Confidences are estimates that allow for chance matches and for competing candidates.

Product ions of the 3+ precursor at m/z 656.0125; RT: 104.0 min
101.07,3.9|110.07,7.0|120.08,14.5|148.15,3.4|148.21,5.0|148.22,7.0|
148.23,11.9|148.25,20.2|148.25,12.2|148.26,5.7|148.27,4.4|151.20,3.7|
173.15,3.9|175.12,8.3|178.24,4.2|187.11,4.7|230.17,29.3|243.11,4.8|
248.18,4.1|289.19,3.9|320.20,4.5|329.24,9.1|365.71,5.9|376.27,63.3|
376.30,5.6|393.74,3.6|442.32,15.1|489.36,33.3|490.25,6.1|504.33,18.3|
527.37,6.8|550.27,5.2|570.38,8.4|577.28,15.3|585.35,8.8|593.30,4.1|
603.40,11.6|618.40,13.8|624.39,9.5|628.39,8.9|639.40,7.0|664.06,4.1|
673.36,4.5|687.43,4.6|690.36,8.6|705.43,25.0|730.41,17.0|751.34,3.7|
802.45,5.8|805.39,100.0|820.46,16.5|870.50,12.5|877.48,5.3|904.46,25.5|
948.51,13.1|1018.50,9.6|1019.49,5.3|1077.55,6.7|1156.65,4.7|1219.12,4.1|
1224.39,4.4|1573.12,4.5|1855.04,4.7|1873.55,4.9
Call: (+229.16)-MESLDVNQDSELK(+229.16)
Confidence in the match: 99%
Also possible: none found
Modifications: a TMT 6/10/11-plex tag on the N-terminus and a TMT 6/10/11-plex tag on K13 | Calculated monoisotopic mass: 1965.0131 Da | Matched intensity: 52% | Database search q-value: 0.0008 | Protein match: S100/CaBP-9k-type calcium binding subdomain domain-containing protein (FKBP1B, A0ABI7WVN8) | Measured neutral mass: 1965.016 Da | Residues whose order the peaks leave open: M1-E2
Peak assignments: 101.07 (imm. Q), 230.17 (tag ion), 243.11 (internal-NQ), 376.27 (y1), 489.36 (y2), 490.25 (b2), 577.28 (b3), 618.40 (y3), 687.43 (y4-H2O), 690.36 (b4), 705.43 (y4), 802.45 (y5-H2O), 805.39 (b5), 820.46 (y5), 904.46 (b6), 948.51 (y6), 1018.50 (b7)

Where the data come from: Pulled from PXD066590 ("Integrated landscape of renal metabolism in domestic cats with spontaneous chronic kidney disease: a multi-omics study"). Sampled organism(s): Felis catus. Recorded for this sample: material: kidney cortex. For digestion, trypsin was used. Measured on Orbitrap Fusion Lumos.